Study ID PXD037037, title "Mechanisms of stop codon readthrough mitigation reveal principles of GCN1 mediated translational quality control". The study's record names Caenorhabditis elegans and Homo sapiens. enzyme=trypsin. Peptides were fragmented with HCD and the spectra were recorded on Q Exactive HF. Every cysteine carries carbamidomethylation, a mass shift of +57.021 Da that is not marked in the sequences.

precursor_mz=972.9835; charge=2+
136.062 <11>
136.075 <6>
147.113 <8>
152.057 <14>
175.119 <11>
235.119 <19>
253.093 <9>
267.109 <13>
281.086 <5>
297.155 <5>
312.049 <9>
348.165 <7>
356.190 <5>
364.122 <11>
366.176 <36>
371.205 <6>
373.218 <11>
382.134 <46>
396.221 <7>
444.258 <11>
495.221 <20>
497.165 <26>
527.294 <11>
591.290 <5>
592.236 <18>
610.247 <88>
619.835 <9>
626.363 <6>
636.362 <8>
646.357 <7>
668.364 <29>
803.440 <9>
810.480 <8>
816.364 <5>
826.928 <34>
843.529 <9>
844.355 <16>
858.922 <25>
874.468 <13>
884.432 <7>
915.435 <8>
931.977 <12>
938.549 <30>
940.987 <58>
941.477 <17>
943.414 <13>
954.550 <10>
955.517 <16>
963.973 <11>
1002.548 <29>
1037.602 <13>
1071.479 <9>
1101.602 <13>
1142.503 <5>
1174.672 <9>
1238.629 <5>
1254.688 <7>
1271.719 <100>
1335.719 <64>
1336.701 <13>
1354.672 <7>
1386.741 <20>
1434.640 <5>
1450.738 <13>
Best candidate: IDHEDPHVQALVM[Oxidation]APTR (confidence 0.99)
Calculated mass: 1943.9523 Da | Precursor mass error: +0.1 ppm | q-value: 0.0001 | Protein's organism: Caenorhabditis elegans | Precursor neutral mass: 1943.952 Da | Order not shown by the fragments: I1-D2, L11-V12, P15-T16
Peak labels:
175.12	y1+
373.22	y3+
444.26	y4+
591.29	y5+
803.44	y7+
874.47	y8+
1002.55	y9+
1101.60	y10+
619.84	y11++
1335.72	y12+
668.36	y12++
1450.74	y13+
858.92	y15++
366.18	b3+
495.22	b4+
610.25	b5+
844.36	b7+
943.41	b8+
1071.48	b9+
1142.50	b10+
1354.67	b12+
356.19	y3-NH3+
527.29	y5-CH4SO+
626.36	y6-CH4SO+
810.48	y8-CH4SO+
1037.60	y10-CH4SO+
1174.67	y11-CH4SO+
1271.72	y12-CH4SO+
636.36	y12-CH4SO++
1386.74	y13-CH4SO+
826.93	y15-CH4SO++
348.17	b3-H2O+
592.24	b5-H2O+
816.36	a7+
915.44	a8+
940.99	precursor-CH4SO++
963.97	precursor-H2O++
235.12	int(PH)
253.09	int(DH)
267.11	int(HE)
364.12	int(DHE-H2O)
382.13	int(DHE)
497.17	int(DHED)